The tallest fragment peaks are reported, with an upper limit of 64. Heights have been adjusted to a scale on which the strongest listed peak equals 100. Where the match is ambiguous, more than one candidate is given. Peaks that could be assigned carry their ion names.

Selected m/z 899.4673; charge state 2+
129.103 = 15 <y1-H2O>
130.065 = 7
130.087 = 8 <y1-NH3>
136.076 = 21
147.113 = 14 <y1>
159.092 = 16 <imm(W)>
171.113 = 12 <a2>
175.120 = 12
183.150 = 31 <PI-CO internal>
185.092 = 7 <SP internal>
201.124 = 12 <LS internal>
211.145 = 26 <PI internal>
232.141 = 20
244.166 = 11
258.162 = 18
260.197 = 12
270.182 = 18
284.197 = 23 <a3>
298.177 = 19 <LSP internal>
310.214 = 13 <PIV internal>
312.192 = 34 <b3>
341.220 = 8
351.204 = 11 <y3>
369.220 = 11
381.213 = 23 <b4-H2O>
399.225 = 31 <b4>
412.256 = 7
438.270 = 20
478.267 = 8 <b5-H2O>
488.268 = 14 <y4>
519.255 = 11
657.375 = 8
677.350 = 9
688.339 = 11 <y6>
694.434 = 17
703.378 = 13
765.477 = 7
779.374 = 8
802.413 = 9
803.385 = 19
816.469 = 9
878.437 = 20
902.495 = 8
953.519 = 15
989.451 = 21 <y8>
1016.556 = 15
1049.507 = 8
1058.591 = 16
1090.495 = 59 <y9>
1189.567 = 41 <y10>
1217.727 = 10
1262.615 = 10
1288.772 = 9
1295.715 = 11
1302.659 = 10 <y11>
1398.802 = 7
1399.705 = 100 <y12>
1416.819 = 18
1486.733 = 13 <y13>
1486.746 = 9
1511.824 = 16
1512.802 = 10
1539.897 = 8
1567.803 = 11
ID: [+27.9949]-IGLSPIVTWDEAHFGK, probability 0.60; else IGLS[+27.9949]PIVTWDEAHFGK, probability 0.15

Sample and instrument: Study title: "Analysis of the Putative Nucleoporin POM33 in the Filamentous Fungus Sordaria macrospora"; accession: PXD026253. Source species: Sordaria macrospora. Conditions of this sample: material: mycelium; medium: biomalt maize medium (BMM), liquid; time: 3 days growth; extract: anti-TagRFP-T pulldown, in-gel tryptic digest. Digest: trypsin. Measurements were performed with Q Exactive HF as the instrument. The peak lists were processed by MaxQuant, which moves fragments of known charge to their 1+ m/z.